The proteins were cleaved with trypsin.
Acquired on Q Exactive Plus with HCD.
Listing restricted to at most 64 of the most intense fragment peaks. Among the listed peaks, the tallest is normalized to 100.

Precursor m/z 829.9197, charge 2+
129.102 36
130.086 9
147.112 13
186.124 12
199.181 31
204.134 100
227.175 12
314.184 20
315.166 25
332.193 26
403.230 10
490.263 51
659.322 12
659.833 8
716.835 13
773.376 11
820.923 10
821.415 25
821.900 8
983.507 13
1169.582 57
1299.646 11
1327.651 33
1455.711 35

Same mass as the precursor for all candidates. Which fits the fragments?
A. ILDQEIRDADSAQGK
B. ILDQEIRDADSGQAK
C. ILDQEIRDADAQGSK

A

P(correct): 0.99
Peak labels: 129.102 -> y1-H2O | 130.086 -> y1-NH3 | 147.112 -> y1 | 186.124 -> y2-H2O | 199.181 -> a2 | 204.134 -> y2 | 227.175 -> b2 | 314.184 -> y3-H2O | 315.166 -> y3-NH3 | 332.193 -> y3 | 403.230 -> y4 | 490.263 -> y5 | 659.322 -> y12++ | 716.835 -> y13++ | 773.376 -> y14++ | 820.923 -> p-H2O++ | 821.415 -> p-NH3++ | 983.507 -> b8 | 1169.582 -> b10 | 1299.646 -> y12-H2O | 1327.651 -> b12 | 1455.711 -> b13